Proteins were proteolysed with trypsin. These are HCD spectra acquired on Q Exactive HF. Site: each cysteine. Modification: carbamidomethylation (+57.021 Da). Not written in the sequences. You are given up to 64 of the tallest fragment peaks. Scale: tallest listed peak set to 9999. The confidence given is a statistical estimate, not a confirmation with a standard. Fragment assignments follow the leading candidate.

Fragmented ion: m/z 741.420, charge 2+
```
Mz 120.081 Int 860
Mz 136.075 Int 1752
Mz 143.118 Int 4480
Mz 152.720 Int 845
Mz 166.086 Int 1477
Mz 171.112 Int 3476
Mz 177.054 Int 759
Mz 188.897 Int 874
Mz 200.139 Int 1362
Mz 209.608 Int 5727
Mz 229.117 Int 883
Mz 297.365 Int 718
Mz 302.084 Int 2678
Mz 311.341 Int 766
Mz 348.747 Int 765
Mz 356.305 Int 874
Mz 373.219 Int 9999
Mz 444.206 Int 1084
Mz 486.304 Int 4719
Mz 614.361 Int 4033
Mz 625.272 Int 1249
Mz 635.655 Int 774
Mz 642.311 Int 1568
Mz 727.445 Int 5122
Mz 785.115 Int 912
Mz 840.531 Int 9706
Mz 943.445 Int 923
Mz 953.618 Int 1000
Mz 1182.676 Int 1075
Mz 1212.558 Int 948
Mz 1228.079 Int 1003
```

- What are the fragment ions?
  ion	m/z
y3	373.219
y4	486.304
y5	614.361
y6	727.445
y7	840.531
y8	953.618
y10	1182.676
b2	171.112
b6	642.311
a2	143.118
internal VE	229.117

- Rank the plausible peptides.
  AVEDNILLQIPTR
Match probability: 99%

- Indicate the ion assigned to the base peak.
  The signal at m/z 373.219 corresponds to y3, namely the last 3 residues (PTR), charge 1+.

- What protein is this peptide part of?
  DNA-binding protein (BSQ49_07835, A0A3S6QPX7, Liquorilactobacillus hordei), residues 117 to 129.

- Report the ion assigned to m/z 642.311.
  The m/z 642.311 peak is b6, meaning the first 6 residues (AVEDNI), charge 1+.

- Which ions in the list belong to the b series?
  b2 and b6.